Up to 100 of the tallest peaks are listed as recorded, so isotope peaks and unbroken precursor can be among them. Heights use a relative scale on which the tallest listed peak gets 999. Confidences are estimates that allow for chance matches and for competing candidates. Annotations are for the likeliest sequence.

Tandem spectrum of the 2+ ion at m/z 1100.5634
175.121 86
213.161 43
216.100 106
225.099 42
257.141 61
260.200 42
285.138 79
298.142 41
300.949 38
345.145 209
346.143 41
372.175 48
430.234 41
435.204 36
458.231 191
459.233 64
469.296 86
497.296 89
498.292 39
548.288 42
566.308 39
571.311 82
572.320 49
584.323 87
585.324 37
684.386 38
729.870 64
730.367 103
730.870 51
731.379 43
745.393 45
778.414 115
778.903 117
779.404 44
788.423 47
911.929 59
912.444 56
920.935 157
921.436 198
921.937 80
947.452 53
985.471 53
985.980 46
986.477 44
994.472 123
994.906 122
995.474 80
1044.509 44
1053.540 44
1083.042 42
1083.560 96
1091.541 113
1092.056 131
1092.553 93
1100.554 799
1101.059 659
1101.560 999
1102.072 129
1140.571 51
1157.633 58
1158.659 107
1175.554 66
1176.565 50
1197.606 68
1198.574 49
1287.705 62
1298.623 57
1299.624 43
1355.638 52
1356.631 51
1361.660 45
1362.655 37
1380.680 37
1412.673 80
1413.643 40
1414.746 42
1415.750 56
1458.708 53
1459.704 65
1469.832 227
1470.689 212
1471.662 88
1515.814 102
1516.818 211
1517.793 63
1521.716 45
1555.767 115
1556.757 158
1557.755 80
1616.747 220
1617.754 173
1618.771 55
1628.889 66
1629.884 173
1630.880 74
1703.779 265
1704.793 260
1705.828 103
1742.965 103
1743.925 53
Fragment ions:
175.121,y1 +R
435.204,y3 +ME
548.288,y4 +L
1053.540,y9
1140.571,y10 +S
1197.606,y11 +G
1298.623,y12 +T
1355.638,y13 +G
1412.673,y14 +G
1616.747,y16 +FG
1703.779,y17 +S
920.935,y18 2+ +H
994.472,y19 2+ +F
213.161,b2 +LV
497.296,b4 +FH
584.323,b5 +S
788.423,b7 +FG
911.929,y18-H2O 2+
566.308,b5-H2O
985.471,b10-H2O
1521.716,b16-H2O
469.296,a4
1091.541,prec-H2O 2+
1100.554,prec 2+
216.100,int. GGT
585.324,b5 13C
921.436,y18 2+ 13C
921.937,y18 2+ 13C2
986.477,b10-H2O 13C
1101.059,prec 2+ 13C
1101.560,prec 2+ 13C2
1299.624,y12 13C
1356.631,y13 13C
1617.754,y16 13C
1618.771,y16 13C2
1704.793,y17 13C
Candidate peptides:
* LVFHSFGGGTGSGFTSLLMER, probability 99%
Modified residues: none
Chemical formula: C99H150N26O29S
Precursor mass error: +15.4 ppm
Matched intensity: 51%
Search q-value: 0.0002
Observed mass: 2199.112 Da

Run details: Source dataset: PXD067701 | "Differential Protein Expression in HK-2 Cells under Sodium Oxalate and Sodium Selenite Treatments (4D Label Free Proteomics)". Organism(s): Homo sapiens. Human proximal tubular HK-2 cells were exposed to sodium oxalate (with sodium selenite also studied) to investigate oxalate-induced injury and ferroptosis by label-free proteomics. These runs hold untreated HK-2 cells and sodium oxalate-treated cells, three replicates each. Protein cleavage by trypsin. Fragment spectra were generated by HCD and measured on Q Exactive.